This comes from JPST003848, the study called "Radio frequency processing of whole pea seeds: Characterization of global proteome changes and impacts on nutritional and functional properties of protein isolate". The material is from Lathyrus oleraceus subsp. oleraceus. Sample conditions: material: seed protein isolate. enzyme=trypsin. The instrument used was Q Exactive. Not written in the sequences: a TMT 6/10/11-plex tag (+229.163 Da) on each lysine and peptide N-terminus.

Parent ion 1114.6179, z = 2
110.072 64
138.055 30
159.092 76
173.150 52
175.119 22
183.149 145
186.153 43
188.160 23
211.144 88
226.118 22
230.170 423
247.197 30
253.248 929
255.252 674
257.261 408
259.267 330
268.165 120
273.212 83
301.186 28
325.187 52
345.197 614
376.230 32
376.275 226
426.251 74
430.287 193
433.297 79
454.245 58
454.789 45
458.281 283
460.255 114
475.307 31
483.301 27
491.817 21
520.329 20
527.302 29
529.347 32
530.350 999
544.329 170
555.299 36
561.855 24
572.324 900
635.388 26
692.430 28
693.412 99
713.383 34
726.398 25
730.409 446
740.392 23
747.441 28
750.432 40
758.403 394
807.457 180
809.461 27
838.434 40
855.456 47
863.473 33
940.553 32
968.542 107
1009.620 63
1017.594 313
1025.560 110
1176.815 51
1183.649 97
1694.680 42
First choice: DINWPLGWPIGGYPGK
Est. probability: 99%
Modifications: only the fixed ones | Calculated mass: 2227.2196 Da | Precursor mass error: +0.8 ppm | Explained intensity: 63% | Cleavages seen: 14 of 15 | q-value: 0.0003 | Precursor neutral mass: 2227.221 Da
Annotated peaks: {"y1": 376.275, "y2": 433.297, "y3": 530.350, "y4": 693.412, "y5": 750.432, "y6": 807.457, "y8": 1017.594, "b1": 345.197, "b2": 458.281, "b3": 572.324, "b4": 758.403, "b5": 855.456, "b6": 968.542, "b7": 1025.560, "b3-NH3": 555.299, "b4-H2O": 740.392, "b5-NH3": 838.434, "a2": 430.287, "a3": 544.329, "a4": 730.409, "int PL-CO": 183.149, "int PL": 211.144, "int PLG": 268.165, "int PIGG": 325.187, "int WPLG": 454.245, "imm(W)": 159.092, "tag ion": 230.170}